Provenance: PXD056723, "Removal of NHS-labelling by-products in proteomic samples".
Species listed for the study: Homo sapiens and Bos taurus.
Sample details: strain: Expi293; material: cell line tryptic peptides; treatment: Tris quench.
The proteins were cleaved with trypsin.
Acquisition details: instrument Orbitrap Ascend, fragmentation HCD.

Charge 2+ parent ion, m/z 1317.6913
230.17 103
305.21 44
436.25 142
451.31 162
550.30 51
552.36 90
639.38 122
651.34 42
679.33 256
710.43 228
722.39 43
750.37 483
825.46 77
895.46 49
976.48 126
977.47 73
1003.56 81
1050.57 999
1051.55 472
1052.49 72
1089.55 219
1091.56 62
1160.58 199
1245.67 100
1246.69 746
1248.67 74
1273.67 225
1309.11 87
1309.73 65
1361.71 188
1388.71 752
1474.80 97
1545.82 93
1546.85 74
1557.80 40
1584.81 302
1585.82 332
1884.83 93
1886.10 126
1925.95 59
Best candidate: [+304.2071]-MGGEAPELALDPVPQDASTK[+304.2071], 99%
PTMs: a TMTpro tag on the N-terminus and a TMTpro tag on K20; Elemental formula: C102[13C]14H190N24[15N]4O38S; Share of listed intensity explained: 76%; Residues whose order the peaks leave open: P6-E7, P12-V13, P14-Q15
Assigned peaks: y7 (1050.57), b11 (1388.71), y9 (1246.69), b5 (750.37), b13 (1584.81), b4 (679.33), y4 (710.43), b10 (1273.67), b8 (1089.55), b9 (1160.58), y10 (1361.71), y1 (451.31), b1 (436.25), b7 (976.48), y3 (639.38), a10 (1245.67), y11 (1474.80), y12 (1545.82), y2 (552.36), y5 (825.46), y19-NH3^2 (1091.56), b3 (550.30), cleaved tag (305.21), a4 (651.34)